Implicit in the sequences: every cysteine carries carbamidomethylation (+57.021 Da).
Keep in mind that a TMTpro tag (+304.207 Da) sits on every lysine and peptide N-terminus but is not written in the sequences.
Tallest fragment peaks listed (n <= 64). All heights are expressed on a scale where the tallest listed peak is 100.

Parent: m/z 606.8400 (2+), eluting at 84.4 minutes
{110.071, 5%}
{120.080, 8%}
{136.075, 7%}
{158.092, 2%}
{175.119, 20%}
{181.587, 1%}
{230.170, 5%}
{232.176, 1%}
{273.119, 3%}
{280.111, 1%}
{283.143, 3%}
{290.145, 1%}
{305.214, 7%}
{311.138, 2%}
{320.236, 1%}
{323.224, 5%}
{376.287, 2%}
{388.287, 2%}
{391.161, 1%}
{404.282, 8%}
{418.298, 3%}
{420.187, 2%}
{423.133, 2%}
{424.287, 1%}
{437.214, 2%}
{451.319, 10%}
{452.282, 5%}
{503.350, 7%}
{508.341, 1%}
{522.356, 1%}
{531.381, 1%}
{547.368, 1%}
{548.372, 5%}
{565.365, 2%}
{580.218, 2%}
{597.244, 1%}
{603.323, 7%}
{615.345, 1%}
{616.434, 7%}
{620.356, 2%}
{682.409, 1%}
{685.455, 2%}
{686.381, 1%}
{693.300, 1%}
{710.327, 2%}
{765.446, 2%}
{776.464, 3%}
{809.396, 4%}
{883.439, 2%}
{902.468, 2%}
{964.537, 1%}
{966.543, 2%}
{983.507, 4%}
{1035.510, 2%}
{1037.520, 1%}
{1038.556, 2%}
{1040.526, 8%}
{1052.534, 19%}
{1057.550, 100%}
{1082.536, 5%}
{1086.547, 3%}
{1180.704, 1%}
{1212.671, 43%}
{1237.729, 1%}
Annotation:
mz,ion
175.119,y1 +R
290.145,y2 +D
437.214,y3 +F
597.244,y4 +C
710.327,y5 +L
809.396,y6 +V
404.282,b1 +V
503.350,b2 +V
616.434,b3 +L
776.464,b4 +C
1038.556,b6 +FD
158.092,y1-NH3
273.119,y2-NH3
420.187,y3-NH3
580.218,y4-NH3
693.300,y5-NH3
376.287,a1
1212.671,precursor
423.133,internal CFD
120.080,immonium F
305.214,tag ion
Leading candidate: VVLCFDR
Certainty: firm
Next best: -
Chemical formula: C48[13C]7H90N12[15N]2O14S | Calculated monoisotopic mass: 1211.6657 Da | Mass error: -0.2 ppm | Intensity explained: 36% | Bonds covered: 6 of 6 | Order not shown by the fragments: none

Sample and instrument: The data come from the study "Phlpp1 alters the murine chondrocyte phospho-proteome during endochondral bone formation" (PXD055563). Derived from Mus musculus. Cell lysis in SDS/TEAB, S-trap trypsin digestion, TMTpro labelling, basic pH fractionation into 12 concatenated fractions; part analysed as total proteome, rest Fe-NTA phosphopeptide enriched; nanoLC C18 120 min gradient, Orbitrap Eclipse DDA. Experimental condition: material: chondrocytes; extract: total protein (unenriched); fraction: 12. The peptides result from digestion with trypsin.